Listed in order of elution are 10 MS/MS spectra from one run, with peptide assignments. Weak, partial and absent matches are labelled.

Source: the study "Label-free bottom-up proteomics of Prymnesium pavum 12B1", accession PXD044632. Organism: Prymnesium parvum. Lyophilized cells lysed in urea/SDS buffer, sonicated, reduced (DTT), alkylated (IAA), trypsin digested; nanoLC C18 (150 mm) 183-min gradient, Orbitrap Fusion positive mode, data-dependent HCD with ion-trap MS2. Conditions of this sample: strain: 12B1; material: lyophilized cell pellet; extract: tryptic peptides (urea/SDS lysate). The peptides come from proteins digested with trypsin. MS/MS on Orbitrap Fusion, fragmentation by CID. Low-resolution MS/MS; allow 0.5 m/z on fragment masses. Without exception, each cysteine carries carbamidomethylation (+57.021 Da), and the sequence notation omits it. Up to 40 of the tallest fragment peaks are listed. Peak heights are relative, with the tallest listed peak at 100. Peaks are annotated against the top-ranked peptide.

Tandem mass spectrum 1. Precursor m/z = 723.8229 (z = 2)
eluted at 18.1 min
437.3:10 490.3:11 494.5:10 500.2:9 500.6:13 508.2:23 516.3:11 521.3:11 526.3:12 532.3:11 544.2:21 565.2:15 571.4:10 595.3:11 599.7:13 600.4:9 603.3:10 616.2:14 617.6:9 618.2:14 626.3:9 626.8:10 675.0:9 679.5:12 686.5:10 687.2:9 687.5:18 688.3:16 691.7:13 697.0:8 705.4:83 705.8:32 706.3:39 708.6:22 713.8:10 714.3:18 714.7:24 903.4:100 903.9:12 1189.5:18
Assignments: y9 at 903.4; y12 +QSA at 1189.5; y12²⁺ at 595.3; b5 at 544.2; y6-NH3 at 603.3; b5-H2O at 526.3; a5 or y5-NH3 at 516.3; p-H2O²⁺ at 714.7
Potential peptides:
* EQQSAPADSAETGR 0.35
* none of these 0.65

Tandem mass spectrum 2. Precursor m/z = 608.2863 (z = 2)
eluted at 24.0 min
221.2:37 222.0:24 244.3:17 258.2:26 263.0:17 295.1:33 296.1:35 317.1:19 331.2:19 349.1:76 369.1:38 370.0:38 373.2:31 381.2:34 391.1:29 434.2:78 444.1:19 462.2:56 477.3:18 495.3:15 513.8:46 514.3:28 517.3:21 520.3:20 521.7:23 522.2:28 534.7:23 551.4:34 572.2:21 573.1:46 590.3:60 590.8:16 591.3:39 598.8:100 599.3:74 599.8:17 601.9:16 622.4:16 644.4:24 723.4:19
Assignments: -
Potential peptides: not identified

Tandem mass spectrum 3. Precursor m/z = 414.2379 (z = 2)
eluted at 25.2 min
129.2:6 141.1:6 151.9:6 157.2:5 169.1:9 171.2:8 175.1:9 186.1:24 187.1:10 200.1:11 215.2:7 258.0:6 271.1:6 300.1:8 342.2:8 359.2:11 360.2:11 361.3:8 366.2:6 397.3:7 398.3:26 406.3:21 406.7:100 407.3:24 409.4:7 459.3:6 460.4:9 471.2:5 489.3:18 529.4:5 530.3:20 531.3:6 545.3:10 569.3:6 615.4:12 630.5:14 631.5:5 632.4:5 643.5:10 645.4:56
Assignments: -
Potential peptides: no confident match

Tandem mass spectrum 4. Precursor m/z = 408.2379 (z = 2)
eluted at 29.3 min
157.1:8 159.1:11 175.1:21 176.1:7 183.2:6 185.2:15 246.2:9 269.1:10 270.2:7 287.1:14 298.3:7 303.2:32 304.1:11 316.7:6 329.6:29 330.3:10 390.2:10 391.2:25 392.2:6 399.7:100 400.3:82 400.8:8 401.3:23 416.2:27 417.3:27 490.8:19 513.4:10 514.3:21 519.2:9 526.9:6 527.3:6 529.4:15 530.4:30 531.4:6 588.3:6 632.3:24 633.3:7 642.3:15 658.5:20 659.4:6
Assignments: y1 +R at 175.1; y2 +K at 303.2; y3 +I at 416.2; y4 +N at 530.4; y5²⁺ +E at 330.3; b2 +GV at 157.1; b4 +EN at 400.3; b5 +I at 513.4; y5-NH3 at 642.3; y4+i at 531.4
Potential peptides:
* GVENIKR 0.50
* GTQLLQR 0.30
* none of these 0.20

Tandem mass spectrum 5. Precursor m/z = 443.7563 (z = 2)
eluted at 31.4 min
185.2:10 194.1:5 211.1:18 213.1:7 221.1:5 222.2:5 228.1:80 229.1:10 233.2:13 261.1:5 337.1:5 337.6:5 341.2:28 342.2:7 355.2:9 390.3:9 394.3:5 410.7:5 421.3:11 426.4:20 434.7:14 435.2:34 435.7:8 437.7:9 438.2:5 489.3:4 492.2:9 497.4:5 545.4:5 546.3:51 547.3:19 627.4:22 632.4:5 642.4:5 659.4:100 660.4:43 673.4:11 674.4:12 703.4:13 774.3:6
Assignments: y3 +QSR at 390.3; y4 +V at 489.3; y6 +AV at 659.4; b2 +QV at 228.1; b5 +AVV at 497.4; y6-NH3 at 642.4; b2-NH3 at 211.1; p-H2O²⁺ at 435.2; y6+i at 660.4
Potential peptides:
* QVAVVQSR 0.20
* VNKLGEAR 0.20
* none of these 0.60

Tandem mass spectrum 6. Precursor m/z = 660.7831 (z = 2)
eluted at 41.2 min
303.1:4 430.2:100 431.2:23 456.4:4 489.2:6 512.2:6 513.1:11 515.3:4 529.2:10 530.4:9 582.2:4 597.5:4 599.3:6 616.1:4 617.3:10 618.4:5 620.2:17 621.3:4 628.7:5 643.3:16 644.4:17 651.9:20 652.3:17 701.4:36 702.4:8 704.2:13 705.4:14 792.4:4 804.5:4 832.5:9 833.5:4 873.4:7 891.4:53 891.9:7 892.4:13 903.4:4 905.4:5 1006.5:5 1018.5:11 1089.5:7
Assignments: y4 at 430.2; y5 +V at 529.2; y6 +D at 644.4; y7 +G at 701.4; y8 +M at 832.5; y9 +A at 903.4; y10 +D at 1018.5; y11 +A at 1089.5; b3 +ACA at 303.1; b5 +DA at 489.2; b6 +M at 620.2; b9 +GDV at 891.4; y5-NH3 at 512.2; b9-H2O at 873.4; p-H2O²⁺ at 651.9; y4+i at 431.2; b6+i at 621.3; y7+i at 702.4; y8+i at 833.5
Potential peptides:
* ACADAMGDVP(+15.99)AAR 0.75
* none of these 0.25

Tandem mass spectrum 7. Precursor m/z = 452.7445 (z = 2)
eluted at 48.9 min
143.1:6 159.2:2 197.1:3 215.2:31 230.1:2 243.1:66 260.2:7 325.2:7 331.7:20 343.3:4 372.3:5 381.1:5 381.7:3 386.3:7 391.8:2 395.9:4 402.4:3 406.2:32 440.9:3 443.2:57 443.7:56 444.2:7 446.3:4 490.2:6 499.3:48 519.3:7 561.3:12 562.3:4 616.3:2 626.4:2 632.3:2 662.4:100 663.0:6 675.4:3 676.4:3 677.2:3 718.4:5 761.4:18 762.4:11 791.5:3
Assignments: y3 +INR at 402.4; y4 +P at 499.3; y5 +Y at 662.4; y5²⁺ at 331.7; y6 +E at 791.5; b2 +LE at 243.1; b3 +Y at 406.2; b5 +PI at 616.3; a2 at 215.2; p-H2O²⁺ at 443.7
Potential peptides:
* LEYPINR 0.85
* none of these 0.15
Mass error: -7.7 ppm; Intensity explained: 63%; Cleavages seen: 5 of 6; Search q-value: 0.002; Order not shown by the fragments: N6-R7

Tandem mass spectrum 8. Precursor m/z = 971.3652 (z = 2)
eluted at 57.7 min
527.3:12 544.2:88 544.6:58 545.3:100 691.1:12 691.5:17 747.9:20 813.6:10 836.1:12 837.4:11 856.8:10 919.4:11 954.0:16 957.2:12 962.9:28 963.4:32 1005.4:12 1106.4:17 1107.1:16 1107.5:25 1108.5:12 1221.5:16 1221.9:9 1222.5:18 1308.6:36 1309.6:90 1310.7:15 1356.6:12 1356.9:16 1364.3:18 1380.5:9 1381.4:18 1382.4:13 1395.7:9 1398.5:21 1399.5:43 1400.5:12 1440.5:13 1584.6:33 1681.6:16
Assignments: -
Potential peptides: unknown

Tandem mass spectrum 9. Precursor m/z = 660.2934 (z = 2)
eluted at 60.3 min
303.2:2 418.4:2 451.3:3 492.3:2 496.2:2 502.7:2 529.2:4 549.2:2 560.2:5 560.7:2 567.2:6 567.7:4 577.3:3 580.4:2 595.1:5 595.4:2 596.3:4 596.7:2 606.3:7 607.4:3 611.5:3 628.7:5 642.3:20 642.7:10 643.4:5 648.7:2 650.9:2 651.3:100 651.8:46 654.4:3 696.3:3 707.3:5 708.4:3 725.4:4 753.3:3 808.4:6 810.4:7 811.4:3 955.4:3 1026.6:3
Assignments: b7 at 696.3; y6-H2O at 606.3; p-H2O²⁺ at 651.3
Potential peptides:
* EGDAPPEGFASSR 0.15
* PGEPMMQGGM(+15.99)IR 0.10
* none of these 0.75

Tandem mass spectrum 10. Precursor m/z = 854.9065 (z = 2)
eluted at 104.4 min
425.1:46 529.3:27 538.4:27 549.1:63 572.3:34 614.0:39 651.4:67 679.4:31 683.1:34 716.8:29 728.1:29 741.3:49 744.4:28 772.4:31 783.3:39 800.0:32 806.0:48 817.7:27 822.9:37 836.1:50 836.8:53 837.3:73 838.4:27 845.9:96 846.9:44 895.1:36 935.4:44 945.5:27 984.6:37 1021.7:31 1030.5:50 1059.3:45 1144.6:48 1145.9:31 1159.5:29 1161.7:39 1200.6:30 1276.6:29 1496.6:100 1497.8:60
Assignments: y3 +DYK at 425.1; y4 +I at 538.4; y5 +L at 651.4; y8 +DYT at 1030.5; y9 +M at 1161.7; y10 +D at 1276.6; y12 +GY at 1496.6; b6 at 679.4; p-H2O²⁺ at 845.9
Potential peptides:
* VIGYDMDYTLIDYK 0.90
Mass error: -4.8 ppm; Intensity explained: 29%; Cleavages seen: 7 of 13; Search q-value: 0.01; Order not shown by the fragments: V1-I2, G3-Y4, D7-T9, D12-K14